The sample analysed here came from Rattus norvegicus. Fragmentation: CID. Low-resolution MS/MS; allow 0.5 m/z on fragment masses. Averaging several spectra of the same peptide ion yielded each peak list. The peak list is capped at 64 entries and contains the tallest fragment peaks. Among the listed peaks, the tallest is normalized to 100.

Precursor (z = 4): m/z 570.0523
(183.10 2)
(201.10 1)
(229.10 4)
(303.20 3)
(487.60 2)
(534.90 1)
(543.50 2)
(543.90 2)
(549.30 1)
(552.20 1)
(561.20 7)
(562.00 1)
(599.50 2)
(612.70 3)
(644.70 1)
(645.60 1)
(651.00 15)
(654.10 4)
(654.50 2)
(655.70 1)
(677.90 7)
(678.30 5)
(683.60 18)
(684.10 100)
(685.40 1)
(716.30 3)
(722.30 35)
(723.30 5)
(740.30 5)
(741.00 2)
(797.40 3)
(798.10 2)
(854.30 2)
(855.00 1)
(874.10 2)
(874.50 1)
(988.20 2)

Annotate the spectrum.
303.20: y2 +KR, 487.60: y9(2+), 561.20: y10(2+) +F, 654.10: y11(2+) +W, 740.30: y13(2+) +GD, 797.40: y14(2+) +N, 651.00: y17(3+) +DKL, 683.60: y18(3+) +V, 722.30: y19(3+) +D, 229.10: b2 +LD, 684.10: b6

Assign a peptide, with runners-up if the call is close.
1. LDVDKLNGDWFSIVVASDKR, 0.99

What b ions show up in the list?
b2 and b6.

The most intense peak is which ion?
The identity of the m/z 684.10 peak is b6: the first 6 residues (LDVDKL), charge 1+.

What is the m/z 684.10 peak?
The ion b6 accounts for m/z 684.10: the first 6 residues (LDVDKL), charge 1+.